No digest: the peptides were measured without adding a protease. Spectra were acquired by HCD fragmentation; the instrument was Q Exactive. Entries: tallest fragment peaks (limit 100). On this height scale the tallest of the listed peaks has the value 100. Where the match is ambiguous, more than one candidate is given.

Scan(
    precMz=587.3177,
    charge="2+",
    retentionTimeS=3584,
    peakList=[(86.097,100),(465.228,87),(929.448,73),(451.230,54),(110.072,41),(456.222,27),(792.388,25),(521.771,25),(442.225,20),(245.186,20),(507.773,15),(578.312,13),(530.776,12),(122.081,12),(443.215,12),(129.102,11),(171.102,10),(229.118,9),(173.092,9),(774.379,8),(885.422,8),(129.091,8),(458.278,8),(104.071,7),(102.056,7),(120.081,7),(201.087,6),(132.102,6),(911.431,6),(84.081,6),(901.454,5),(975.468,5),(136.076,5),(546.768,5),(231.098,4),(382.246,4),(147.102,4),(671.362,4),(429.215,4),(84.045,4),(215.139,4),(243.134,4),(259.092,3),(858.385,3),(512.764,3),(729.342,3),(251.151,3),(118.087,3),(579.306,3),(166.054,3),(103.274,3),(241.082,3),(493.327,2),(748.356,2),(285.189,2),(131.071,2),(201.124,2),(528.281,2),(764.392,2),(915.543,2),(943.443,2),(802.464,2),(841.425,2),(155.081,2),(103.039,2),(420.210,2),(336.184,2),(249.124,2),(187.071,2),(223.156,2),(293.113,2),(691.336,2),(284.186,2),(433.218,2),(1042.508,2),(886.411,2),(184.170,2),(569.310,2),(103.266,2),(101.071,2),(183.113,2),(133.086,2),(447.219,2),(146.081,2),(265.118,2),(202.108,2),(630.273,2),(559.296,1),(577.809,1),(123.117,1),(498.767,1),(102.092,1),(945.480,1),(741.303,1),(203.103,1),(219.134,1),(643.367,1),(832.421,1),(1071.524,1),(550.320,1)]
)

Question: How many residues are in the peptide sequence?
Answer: Residue count: 9.

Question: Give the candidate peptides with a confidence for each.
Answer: EEIRYTHIL
Match probability: 99%

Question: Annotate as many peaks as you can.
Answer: 132.102 y1 | 245.186 y2 | 382.246 y3 | 802.464 y6 | 915.543 y7 | 458.278 y7^2 | 259.092 b2 | 528.281 b4 | 691.336 b5 | 792.388 b6 | 929.448 b7 | 465.228 b7^2 | 521.771 b8^2 | 241.082 b2-H2O | 774.379 b6-H2O | 911.431 b7-H2O | 456.222 b7-H2O^2 | 512.764 b8-H2O^2 | 102.056 a1 | 231.098 a2 | 764.392 a6 | 901.454 a7 | 578.312 p-H2O^2 | 215.139 internal EI-CO | 223.156 internal HI-CO | 243.134 internal EI | 251.151 internal HI | 265.118 internal YT | 84.045 imm E-H2O | 86.097 imm L/I | 110.072 imm H | 136.076 imm Y

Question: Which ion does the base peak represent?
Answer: m/z 86.097 = imm L/I; the immonium ion of leucine or isoleucine.

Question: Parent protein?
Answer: tRNA pseudouridine(38/39) synthase (PUS3, Q9BZE2), residues 156 to 164.

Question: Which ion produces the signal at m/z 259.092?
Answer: What appears at m/z 259.092 is b2, namely the first 2 residues (EE), charge 1+.

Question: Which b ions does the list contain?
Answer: b2, b4, b5, b6, b7 and b8.